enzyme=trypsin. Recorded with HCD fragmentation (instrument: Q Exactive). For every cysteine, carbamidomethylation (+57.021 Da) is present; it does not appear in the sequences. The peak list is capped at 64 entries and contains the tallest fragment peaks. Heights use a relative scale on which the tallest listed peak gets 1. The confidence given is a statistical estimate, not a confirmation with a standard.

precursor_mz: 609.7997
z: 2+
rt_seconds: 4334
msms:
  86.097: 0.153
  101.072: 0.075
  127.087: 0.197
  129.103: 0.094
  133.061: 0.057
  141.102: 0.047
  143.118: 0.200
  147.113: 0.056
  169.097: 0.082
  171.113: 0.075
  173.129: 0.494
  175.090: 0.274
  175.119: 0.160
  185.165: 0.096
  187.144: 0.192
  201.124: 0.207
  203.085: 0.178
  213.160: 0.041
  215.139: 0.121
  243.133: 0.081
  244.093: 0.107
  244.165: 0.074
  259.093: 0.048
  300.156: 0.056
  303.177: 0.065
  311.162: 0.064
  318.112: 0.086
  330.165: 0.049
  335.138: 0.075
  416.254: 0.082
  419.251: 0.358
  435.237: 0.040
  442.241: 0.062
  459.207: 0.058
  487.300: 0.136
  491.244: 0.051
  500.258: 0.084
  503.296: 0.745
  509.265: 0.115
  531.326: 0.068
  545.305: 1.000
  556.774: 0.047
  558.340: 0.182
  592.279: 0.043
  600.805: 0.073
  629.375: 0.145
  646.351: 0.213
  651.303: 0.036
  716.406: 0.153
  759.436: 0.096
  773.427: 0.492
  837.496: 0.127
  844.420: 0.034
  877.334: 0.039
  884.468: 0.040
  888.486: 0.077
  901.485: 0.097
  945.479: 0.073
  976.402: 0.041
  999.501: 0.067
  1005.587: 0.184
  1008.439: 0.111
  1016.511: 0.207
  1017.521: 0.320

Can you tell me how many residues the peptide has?
12 residues in total.

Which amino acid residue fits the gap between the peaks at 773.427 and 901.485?
Between the peaks lies a gap of 128.058, matching glutamine (Q), for which the residue mass is 128.059.

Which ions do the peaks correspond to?
175.119 -> y1, 303.177 -> y2, 487.300 -> y4, 558.340 -> y5, 629.375 -> y6, 716.406 -> y7, 773.427 -> y8, 901.485 -> y9, 1016.511 -> y10, 203.085 -> b2, 318.112 -> b3, 442.241 -> y9-H2O++, 175.090 -> a2, 86.097 -> immonium L/I, 101.072 -> immonium Q

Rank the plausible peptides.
{"AMDQGSAAALQR": 0.99}

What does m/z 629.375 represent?
That peak, m/z 629.375, is y6: the last 6 residues (AAALQR), charge 1+.

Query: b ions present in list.
b2 and b3.